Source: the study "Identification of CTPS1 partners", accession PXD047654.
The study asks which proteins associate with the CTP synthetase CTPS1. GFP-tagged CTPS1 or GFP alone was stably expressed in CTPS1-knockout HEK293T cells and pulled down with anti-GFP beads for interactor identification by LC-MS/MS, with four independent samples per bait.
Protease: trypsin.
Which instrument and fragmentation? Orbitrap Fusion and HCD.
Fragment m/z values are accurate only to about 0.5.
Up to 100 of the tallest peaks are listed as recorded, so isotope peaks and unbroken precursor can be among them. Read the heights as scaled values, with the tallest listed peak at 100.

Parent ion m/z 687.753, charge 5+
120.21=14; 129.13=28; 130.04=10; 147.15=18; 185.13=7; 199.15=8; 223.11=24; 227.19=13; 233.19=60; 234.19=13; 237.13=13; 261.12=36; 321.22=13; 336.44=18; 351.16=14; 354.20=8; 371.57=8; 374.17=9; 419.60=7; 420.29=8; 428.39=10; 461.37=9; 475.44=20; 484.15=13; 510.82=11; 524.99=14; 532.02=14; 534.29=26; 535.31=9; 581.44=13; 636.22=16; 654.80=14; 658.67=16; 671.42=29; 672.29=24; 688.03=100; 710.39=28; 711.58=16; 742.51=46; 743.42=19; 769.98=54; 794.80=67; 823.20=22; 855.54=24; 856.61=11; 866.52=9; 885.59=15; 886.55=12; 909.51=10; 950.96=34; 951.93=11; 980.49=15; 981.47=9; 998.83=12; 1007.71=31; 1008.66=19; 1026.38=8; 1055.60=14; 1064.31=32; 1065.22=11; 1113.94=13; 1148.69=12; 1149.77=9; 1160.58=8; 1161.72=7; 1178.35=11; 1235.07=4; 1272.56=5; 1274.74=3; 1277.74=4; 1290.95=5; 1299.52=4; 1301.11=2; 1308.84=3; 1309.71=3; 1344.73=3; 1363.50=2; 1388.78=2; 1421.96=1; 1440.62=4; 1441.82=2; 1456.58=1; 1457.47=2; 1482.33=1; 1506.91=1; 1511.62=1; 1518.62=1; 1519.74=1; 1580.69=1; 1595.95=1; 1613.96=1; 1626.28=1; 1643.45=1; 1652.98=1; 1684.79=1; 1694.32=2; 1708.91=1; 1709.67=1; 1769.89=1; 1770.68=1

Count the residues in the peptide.
Length: 30 residues.

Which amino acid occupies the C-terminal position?
Lysine, i.e. K.

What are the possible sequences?
FLVHNVKELEVLLM[Oxidation]CNKSYCAEIAHNVSSK
Reliability: 0.99

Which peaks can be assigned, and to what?
y1 (147.15), y2 (234.19), y3 (321.22), y4 (420.29), y5 (534.29), y6 (671.42), y6++ (336.44), y7 (742.51), y8 (855.54), y8++ (428.39), y10 (1055.60), y17++ (950.96), y18++ (1007.71), y19++ (1064.31), y20++ (1113.94), y21++ (1178.35), y22++ (1235.07), y23++ (1299.52), y23+++ (866.52), y24++ (1363.50), y24+++ (909.51), y26+++ (980.49), b2 (261.12), b6 (710.39), b11 (1308.84), b11++ (654.80), y1-H2O (129.13), a2 (233.19), immonium F (120.21), y5 isotope (535.31), y7 isotope (743.42), y8 isotope (856.61)

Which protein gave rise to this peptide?
Large ribosomal subunit protein eL32 (RPL32, P62910), residues 77 to 106.